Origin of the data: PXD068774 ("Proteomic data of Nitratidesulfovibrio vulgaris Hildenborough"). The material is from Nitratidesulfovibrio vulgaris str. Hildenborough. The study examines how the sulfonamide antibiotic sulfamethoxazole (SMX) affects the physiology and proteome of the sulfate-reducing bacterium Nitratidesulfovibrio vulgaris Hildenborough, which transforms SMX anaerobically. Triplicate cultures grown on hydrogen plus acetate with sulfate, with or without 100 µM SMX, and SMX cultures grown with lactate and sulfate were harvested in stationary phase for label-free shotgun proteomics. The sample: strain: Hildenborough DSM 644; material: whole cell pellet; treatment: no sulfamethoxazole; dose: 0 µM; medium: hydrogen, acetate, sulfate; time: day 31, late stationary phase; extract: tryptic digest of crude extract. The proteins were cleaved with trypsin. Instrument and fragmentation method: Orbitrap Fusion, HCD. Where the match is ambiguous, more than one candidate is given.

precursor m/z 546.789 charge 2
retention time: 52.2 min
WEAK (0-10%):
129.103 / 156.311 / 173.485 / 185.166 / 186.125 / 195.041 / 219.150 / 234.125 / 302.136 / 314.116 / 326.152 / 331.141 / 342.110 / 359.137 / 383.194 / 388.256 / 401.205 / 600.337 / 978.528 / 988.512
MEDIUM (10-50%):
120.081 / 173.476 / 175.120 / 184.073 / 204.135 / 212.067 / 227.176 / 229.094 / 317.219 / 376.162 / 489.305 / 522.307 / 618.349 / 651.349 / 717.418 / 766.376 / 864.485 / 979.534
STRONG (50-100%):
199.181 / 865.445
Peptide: NNFVETAIGK - confident, 99%
Theoretical neutral mass: 1091.5611 Da; Share of listed intensity explained: 42%; Backbone bonds with an ion: 8 of 9; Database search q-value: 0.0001; Protein: High-affinity branched chain amino acid ABC transporter, periplasmic branched chain amino acid-binding protein (DVU_0547, Q72EN0); Taxon: Nitratidesulfovibrio vulgaris
Ion assignments:
imm. F 120.08
y1-H2O+ 129.10
y2-H2O+ 186.13
y2+ 204.14
b2-NH3+ 212.07
b2+ 229.09
ETA internal 302.14
y3+ 317.22
b3-NH3+ 359.14
b3+ 376.16
y4+ 388.26
VETA internal 401.21
y5+ 489.31
y6-H2O+ 600.34
y6+ 618.35
y7+ 717.42
y8+ 864.49
y9+ 978.53
Probable second peptide in the scan: IIVDEAYLR [z=2] - y1+ 175.12, b2+ 227.18, y4+ 522.31, y5+ 651.35, y6+ 766.38, y7+ 865.45